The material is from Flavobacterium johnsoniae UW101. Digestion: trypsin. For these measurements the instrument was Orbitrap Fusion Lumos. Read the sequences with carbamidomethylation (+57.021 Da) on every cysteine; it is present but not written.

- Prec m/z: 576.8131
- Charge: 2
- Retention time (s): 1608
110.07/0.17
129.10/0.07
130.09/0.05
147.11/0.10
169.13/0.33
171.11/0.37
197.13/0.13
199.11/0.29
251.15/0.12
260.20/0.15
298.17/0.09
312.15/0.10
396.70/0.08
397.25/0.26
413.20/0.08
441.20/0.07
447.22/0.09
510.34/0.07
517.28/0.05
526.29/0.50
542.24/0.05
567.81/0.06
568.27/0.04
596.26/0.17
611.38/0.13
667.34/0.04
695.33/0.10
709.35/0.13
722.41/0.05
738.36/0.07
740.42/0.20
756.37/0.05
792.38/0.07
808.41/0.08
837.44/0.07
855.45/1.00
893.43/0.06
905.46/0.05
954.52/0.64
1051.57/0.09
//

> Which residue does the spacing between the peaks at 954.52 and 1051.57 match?
With a residue mass of 97.05, proline (P) matches the gap of 97.05.

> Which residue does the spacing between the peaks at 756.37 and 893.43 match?
The residue mass of histidine (H) is 137.06, which matches the gap of 137.06.

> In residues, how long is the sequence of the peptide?
Its length is 10 residues.

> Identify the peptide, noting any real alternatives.
TPVDETLHLK - almost certain, 99%

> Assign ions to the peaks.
{"147.11": "y1", "260.20": "y2", "397.25": "y3", "510.34": "y4", "611.38": "y5", "740.42": "y6", "855.45": "y7", "954.52": "y8", "1051.57": "y9", "526.29": "y9(2+)", "199.11": "b2", "298.17": "b3", "413.20": "b4", "542.24": "b5", "756.37": "b7", "893.43": "b8", "447.22": "b8(2+)", "129.10": "y1-18", "130.09": "y1-17", "722.41": "y6-18", "837.44": "y7-18", "517.28": "y9-18(2+)", "738.36": "b7-18", "171.11": "a2", "567.81": "precursor-18(2+)", "169.13": "int(PV-28)", "197.13": "int(PV)", "251.15": "int(LH)", "312.15": "int(PVD)", "441.20": "int(PVDE)", "110.07": "H immonium"}

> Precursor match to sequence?
The calculated m/z is 576.8166, so the error is -6.1 ppm.

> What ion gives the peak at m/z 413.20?
m/z 413.20 is labelled b4, which refers to the first 4 residues (TPVD), charge 1+.

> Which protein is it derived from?
Glutamate--tRNA ligase (gltX, A5FL73), residues 166 to 175.